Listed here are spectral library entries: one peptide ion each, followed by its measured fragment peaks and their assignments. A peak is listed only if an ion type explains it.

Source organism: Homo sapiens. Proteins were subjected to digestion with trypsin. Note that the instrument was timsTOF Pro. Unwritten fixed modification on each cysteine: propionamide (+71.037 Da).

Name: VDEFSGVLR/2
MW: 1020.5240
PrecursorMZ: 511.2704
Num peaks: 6
288.203 16 y2
444.292 15 y4
531.325 100 y5
678.396 81 y6
807.435 78 y7
922.466 58 y8
Match confidence: confident

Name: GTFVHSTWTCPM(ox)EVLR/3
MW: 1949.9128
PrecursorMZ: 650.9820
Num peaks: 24
380.705 14 y6++
387.272 9 y3
435.731 4 y7-CH4SO++
467.729 4 y7++
468.235 4 y7++ isotope
509.242 6 b9++
516.315 14 y4
542.272 10 b5
599.349 6 y5-CH4SO
611.289 4 y9++
629.305 5 b6
663.346 12 y5
696.407 41 y6-CH4SO
712.339 7 b7-H2O
730.353 14 b7
760.400 100 y6
888.422 12 y14-NH3++
916.428 7 b8
917.430 9 y7-NH3
934.449 17 y7
971.495 4 y8-CH4SO
999.468 19 b9-H2O
1017.478 21 b9
1191.514 6 b10
Match confidence: confident

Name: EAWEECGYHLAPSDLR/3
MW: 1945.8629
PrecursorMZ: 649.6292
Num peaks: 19
288.205 68 y2
369.158 32 b3-H2O
445.176 11 int(WEE)
454.751 14 y8++
498.200 21 b4-H2O
564.795 27 y10++
582.940 14 y14+++
587.315 84 y5
651.819 45 y11++
652.319 49 y11++ isotope
658.356 65 y6
707.331 21 y12-H2O++
707.835 32 y12-NH3++
716.336 100 y12++
771.433 52 y7
771.856 30 y13-H2O++
780.862 100 y13++
873.900 62 y14++
908.498 26 y8
Match confidence: confident